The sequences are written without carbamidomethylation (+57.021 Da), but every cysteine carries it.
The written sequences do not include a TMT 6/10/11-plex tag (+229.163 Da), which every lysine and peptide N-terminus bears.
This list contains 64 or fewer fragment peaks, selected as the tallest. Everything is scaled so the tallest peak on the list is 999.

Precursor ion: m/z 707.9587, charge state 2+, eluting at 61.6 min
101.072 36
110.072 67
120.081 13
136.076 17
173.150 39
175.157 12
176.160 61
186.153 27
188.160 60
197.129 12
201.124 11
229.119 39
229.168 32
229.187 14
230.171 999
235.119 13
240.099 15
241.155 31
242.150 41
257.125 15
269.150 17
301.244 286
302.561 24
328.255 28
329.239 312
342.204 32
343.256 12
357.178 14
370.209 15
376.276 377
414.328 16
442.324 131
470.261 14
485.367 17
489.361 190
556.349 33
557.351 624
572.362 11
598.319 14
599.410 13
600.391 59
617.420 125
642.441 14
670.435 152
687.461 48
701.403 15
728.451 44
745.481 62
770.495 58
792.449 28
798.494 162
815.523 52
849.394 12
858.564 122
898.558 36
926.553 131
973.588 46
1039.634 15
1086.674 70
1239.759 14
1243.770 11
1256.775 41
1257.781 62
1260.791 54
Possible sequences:
1) VLDLQQIK (confidence 0.99)
Elemental formula: C59[13C]8H117N13[15N]2O17 | Monoisotopic mass: 1413.8961 Da | Precursor error: +4.8 ppm | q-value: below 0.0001 | Protein match: 26S proteasome non-ATPase regulatory subunit 13 (Psmd13, Q9WVJ2) | Protein positions: 340-347 | Organism: Mus musculus | Neutral mass: 1413.903 Da
Peaks accounted for:
101.072 36 imm(Q)
110.072 67 unassigned
120.081 13 unassigned
136.076 17 unassigned
173.150 39 unassigned
175.157 12 unassigned
176.160 61 unassigned
186.153 27 unassigned
188.160 60 unassigned
197.129 12 unassigned
201.124 11 int(LD-28)
229.119 39 int(LD)
229.168 32 unassigned
229.187 14 unassigned
230.171 999 intact tag
235.119 13 unassigned
240.099 15 unassigned
241.155 31 unassigned
242.150 41 int(LQ)
257.125 15 int(QQ)
269.150 17 unassigned
301.244 286 a1
302.561 24 unassigned
328.255 28 unassigned
329.239 312 b1
342.204 32 int(LDL)
343.256 12 unassigned
357.178 14 int(DLQ)
370.209 15 int(LQQ)
376.276 377 y1
414.328 16 a2
442.324 131 b2
470.261 14 int(LDLQ)
485.367 17 unassigned
489.361 190 y2
556.349 33 unassigned
557.351 624 b3
572.362 11 unassigned
598.319 14 unassigned
599.410 13 y3-18
600.391 59 y3-17
617.420 125 y3
642.441 14 a4
670.435 152 b4
687.461 48 unassigned
701.403 15 unassigned
728.451 44 y4-17
745.481 62 y4
770.495 58 a5
792.449 28 unassigned
798.494 162 b5
815.523 52 unassigned
849.394 12 unassigned
858.564 122 y5
898.558 36 a6
926.553 131 b6
973.588 46 y6
1039.634 15 b7
1086.674 70 y7
1239.759 14 unassigned
1243.770 11 unassigned
1256.775 41 unassigned
1257.781 62 unassigned
1260.791 54 unassigned

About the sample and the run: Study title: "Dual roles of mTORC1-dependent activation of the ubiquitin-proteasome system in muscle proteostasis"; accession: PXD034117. Species of origin: Mus musculus. Conditions of this sample: material: skeletal muscle. The proteins underwent trypsin digestion. Acquired on Q Exactive HF.